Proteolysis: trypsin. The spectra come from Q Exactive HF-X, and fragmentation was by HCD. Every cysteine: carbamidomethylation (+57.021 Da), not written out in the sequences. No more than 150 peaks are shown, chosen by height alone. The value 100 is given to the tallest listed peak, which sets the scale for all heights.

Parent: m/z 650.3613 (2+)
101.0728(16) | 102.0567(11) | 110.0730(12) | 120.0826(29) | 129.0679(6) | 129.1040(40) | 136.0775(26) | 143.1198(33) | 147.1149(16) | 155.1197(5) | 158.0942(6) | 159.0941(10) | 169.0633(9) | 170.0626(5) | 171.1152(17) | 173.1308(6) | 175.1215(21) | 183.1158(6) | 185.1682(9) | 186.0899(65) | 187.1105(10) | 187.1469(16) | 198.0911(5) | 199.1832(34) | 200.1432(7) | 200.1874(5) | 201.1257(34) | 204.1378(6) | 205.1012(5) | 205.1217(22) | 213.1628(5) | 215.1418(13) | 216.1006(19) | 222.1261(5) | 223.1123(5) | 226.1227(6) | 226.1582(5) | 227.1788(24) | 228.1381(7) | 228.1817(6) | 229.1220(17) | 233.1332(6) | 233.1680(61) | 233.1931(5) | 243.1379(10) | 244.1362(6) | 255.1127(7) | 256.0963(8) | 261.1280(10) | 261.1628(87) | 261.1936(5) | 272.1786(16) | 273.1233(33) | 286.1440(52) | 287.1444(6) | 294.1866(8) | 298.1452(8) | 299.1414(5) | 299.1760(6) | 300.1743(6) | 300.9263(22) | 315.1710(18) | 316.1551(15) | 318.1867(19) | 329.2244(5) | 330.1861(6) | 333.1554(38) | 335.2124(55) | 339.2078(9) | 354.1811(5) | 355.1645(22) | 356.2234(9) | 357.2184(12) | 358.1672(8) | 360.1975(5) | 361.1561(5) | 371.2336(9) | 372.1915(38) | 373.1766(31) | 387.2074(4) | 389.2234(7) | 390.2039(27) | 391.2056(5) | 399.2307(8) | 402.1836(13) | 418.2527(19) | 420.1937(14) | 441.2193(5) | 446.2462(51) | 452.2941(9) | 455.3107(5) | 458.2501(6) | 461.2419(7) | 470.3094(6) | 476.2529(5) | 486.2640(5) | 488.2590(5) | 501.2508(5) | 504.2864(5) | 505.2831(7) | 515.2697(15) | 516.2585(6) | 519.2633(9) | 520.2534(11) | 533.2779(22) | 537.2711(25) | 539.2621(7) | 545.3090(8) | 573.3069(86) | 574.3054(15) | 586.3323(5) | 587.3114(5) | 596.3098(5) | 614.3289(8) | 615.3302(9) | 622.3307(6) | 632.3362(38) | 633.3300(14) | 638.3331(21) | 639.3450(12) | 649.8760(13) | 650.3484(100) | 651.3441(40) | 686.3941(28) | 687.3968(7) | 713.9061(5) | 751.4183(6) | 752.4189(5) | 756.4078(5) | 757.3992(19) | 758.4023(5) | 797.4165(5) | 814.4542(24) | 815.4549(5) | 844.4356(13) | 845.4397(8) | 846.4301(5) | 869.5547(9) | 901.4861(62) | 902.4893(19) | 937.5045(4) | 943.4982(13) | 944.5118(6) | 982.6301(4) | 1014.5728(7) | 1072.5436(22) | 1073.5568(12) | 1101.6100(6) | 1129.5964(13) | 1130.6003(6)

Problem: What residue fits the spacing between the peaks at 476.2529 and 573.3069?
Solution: Gap 97.0540: proline (P), residue mass 97.0528.

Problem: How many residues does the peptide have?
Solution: 12 amino acid residues.

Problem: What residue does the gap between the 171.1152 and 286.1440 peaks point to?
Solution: A gap of 115.0288 fits aspartate (D), residue mass 115.0269.

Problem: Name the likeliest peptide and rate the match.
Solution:
1. GIDISQIPATER [firm]

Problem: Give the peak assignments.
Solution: y5 573.3069; y8 901.4861; b3 286.1440; a2 143.1198; y6 686.3941; y7 814.4542; y1 175.1215; y8 isotope 902.4893; b2 171.1152; immonium Q 101.0728; y5 isotope 574.3054; y10 1129.5964; immonium E 102.0567; a4 371.2336; b4 399.2307; b6 614.3289; y6 isotope 687.3968; y9 1014.5728; y1-NH3 158.0942; y10 isotope 1130.6003; b3 isotope 287.1444; y4 476.2529; b6-H2O 596.3098; b5 486.2640; y7 isotope 815.4549; a6 586.3323; y3-H2O 387.2074

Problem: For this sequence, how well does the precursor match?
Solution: The deviation from the calculated m/z of 650.3488 is +19.2 ppm.